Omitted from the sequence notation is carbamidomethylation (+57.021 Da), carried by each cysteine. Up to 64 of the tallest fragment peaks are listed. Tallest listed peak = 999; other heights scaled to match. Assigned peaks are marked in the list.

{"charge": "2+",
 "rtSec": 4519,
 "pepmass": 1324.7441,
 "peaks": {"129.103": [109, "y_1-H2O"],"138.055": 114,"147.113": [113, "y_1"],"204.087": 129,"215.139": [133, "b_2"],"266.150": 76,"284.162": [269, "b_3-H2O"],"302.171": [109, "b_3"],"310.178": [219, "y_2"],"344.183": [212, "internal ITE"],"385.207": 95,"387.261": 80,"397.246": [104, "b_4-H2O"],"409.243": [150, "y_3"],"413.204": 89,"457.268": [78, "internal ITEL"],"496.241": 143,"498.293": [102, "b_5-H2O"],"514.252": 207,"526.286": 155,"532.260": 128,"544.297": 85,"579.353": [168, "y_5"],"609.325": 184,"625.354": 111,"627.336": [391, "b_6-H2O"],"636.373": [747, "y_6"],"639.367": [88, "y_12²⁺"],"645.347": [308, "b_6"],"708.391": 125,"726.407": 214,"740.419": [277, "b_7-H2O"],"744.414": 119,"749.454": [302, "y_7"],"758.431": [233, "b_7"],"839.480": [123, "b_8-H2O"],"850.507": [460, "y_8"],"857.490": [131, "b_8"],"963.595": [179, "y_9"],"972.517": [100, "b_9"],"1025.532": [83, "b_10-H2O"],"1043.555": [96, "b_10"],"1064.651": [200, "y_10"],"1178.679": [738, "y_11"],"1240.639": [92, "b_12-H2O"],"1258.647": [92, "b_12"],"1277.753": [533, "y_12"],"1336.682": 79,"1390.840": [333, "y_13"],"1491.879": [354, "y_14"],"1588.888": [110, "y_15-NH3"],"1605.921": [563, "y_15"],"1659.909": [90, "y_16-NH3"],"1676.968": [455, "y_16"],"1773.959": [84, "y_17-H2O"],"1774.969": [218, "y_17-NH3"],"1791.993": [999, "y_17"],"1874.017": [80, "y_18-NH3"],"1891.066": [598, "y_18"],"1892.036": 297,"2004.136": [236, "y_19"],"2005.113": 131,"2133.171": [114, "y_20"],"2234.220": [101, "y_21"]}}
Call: ITSITELVDANTLVNTLTLGGLVYK
ID confidence: 0.99
Molecular formula: C119H202N28O39
Calculated mass: 2647.4684 Da
Mass error: +2.0 ppm
Cleavages seen: 22 of 24
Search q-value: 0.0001
Organism: Danio rerio
Neutral mass: 2647.474 Da
Residues the ladder does not order: I1-T2, G21-L22

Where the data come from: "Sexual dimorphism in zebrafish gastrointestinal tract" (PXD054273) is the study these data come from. The sample comes from Danio rerio. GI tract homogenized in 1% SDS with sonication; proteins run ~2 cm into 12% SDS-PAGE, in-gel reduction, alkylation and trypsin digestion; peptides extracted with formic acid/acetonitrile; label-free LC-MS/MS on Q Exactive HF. Recorded for this sample: material: gastrointestinal tract. The digesting enzyme was trypsin. Recorded with HCD fragmentation (instrument: Q Exactive HF).